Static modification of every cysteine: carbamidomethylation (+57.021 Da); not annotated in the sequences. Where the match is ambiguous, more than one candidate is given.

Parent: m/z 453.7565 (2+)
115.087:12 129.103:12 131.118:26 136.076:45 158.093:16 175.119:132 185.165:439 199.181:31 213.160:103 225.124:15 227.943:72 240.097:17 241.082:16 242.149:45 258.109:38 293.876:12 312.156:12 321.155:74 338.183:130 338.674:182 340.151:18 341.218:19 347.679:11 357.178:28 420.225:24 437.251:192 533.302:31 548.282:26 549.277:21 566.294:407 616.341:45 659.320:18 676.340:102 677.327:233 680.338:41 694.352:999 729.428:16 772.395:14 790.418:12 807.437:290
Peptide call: VLQEVYR, probability 0.99
Mods: none; Calculated mass: 905.4971 Da; Backbone bonds with an ion: 6 of 6
Fragment ions:
136.076 → immonium Y
158.093 → y1-NH3
175.119 → y1
185.165 → a2
213.160 → b2
240.097 → internal-QE-H2O
242.149 → internal-LQ
258.109 → internal-QE
321.155 → y2-NH3
338.183 → y2
338.674 → y5-H2O 2+
341.218 → b3
347.679 → y5 2+
357.178 → internal-QEV
420.225 → y3-NH3
437.251 → y3
548.282 → y4-H2O
566.294 → y4
676.340 → y5-H2O
677.327 → y5-NH3
694.352 → y5
807.437 → y6

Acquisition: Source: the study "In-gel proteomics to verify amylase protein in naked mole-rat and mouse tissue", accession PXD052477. Species listed for the study: Mus musculus and Heterocephalus glaber. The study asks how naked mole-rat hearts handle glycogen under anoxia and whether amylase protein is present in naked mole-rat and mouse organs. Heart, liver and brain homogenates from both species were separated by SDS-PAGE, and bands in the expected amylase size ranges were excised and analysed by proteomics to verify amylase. Tissue homogenized in RIPA, SDS-PAGE, gel bands (22-65 kDa) excised, reduced, alkylated, trypsin digested, StageTip cleanup; nanoLC C18 on Orbitrap Exploris 480 with FAIMS (-40/-60 V), DDA top 12. Sample conditions: extract: in-gel tryptic digest. Digestion: trypsin. The instrument in this experiment was Orbitrap Exploris 480; ions were fragmented by HCD.